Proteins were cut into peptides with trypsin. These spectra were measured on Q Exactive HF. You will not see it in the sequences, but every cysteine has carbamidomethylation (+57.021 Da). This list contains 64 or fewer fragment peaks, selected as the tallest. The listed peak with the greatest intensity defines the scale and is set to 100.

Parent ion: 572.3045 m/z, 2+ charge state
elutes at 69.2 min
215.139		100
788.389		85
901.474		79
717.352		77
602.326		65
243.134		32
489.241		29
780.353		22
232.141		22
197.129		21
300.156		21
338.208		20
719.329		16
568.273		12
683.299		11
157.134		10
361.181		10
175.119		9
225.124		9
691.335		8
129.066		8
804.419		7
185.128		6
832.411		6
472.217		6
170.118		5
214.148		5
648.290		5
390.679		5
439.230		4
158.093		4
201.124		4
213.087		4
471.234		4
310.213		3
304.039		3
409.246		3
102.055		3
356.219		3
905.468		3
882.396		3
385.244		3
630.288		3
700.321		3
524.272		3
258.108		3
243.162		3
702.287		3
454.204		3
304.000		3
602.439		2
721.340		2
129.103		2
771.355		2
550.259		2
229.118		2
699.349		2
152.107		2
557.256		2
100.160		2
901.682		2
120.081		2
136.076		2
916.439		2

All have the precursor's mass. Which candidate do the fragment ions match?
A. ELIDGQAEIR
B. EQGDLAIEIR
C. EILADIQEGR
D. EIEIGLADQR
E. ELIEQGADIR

(C)

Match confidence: very strong, 99%
Fragment matches: a1 = 102.055, internal LA-CO = 157.134, y1-NH3 = 158.093, y1 = 175.119, internal LA = 185.128, internal DI-CO = 201.124, a2 = 215.139, b2-H2O = 225.124, internal DI = 229.118, y2 = 232.141, b2 = 243.134, internal QE = 258.108, internal LAD = 300.156, b3-H2O = 338.208, b3 = 356.219, y3 = 361.181, b4-H2O = 409.246, y4-H2O = 471.234, y4-NH3 = 472.217, y4 = 489.241, b5-H2O = 524.272, y5 = 602.326, y6-H2O = 699.349, y6-NH3 = 700.321, y6 = 717.352, y7 = 788.389, y8 = 901.474